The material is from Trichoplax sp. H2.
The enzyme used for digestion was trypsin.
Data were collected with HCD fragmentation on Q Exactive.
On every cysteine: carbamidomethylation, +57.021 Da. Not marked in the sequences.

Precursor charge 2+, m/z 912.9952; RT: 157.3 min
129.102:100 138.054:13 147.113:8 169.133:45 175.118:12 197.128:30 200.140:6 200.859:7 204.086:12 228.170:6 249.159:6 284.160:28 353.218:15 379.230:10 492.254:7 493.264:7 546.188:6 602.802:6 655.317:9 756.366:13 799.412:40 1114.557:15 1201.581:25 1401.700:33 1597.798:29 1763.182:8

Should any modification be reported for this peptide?
Nope.

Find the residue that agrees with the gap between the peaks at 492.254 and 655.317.
The gap comes to 163.063. The residue that fits is tyrosine (Y), residue mass 163.063.

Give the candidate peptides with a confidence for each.
VKPVSLSGSTITYGPYR
P(correct): 99%

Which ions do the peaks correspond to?
175.118 = y1, 228.170 = b2, 284.160 = int(PVS), 492.254 = y4, 655.317 = y5, 756.366 = y6, 799.412 = y15²⁺, 1114.557 = y10, 1201.581 = y11, 1401.700 = y13

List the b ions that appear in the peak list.
b2.